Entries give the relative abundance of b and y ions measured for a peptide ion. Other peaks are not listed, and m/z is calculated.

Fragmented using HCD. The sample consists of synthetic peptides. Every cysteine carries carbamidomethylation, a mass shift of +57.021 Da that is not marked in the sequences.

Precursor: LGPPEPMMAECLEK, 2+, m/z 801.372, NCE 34
716.3195	100 <y12^2>
1108.4835	93 <y9>
1334.5789	48 <y11>
147.1128	37 <y1>
880.3903	18 <y7>
549.2701	18 <y4>
749.3498	17 <y6>
1237.5261	16 <y10>
171.1128	14 <b2>
554.7454	14 <y9^2>
268.1656	11 <b3>
1011.4308	10 <y8>
678.3127	8 <y5>
276.1554	8 <y2>
365.2183	5 <b4>

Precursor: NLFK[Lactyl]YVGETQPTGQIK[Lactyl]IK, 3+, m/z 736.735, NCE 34
956.5775	100 <y8>
478.7924	31 <y8^2>
758.4771	29 <y6>
460.3130	26 <y3>
147.1128	25 <y1>
228.1343	22 <b2>
575.3188	20 <b4>
859.5247	20 <y7>
837.4505	17 <b6>
375.2027	16 <b3>
260.1969	14 <y2>
738.3821	13 <b5>
573.3970	12 <y4>
1185.6837	6 <y10>

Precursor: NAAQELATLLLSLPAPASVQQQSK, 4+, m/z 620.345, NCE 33
486.7591	100 <y9^2>
972.5109	74 <y9>
1140.6007	43 <y11>
804.4210	36 <y7>
717.3890	32 <y6>
181.6053	29 <y3^2>
570.8040	22 <y11^2>
875.4581	18 <y8>
618.3206	17 <y5>
799.3945	16 <b8>
186.0873	15 <b2>
147.1128	14 <y1>
912.4785	13 <b9>
514.2256	12 <b5>
1043.5480	9 <y10>
362.2034	9 <y3>
257.1244	8 <b3>
234.1448	6 <y2>

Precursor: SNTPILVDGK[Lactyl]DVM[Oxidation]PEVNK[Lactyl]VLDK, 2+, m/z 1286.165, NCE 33
1113.6150	100 <y9>
788.4512	38 <y6>
375.2238	27 <y3>
1260.6504	25 <y10>
303.1299	25 <b3>
474.2922	20 <y4>
202.0822	20 <b2>
1474.7457	17 <y12>
262.1397	16 <y2>
887.5197	16 <y7>
674.4083	16 <y5>
513.2667	14 <b5>
1846.9103	13 <y15>
725.4192	12 <b7>
1359.7189	11 <y11>
626.3508	11 <b6>
1783.8783	10 <b16>
1731.8833	10 <y14>
147.1128	9 <y1>
1945.9786	6 <y16>
400.1827	4 <b4>
1097.5837	4 <b10>
1135.1034	4 <y19^2>

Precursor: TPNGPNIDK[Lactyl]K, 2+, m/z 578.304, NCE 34
347.2289	100 <y2>
843.4570	71 <y7>
957.5000	57 <y8>
527.7800	52 <y9^2>
462.2558	40 <y3>
786.4356	39 <y6>
199.1077	29 <b2>
147.1128	24 <y1>
575.3399	17 <y4>
809.3788	17 <b8>
370.1721	11 <b4>
689.3828	10 <y5>
393.7214	9 <y6^2>
1054.5527	8 <y9>
422.2322	6 <y7^2>
313.1506	4 <b3>
694.3519	4 <b7>
479.2536	2 <y8^2>
1009.4949	2 <b9>
581.2678	2 <b6>
505.2511	1 <b9^2>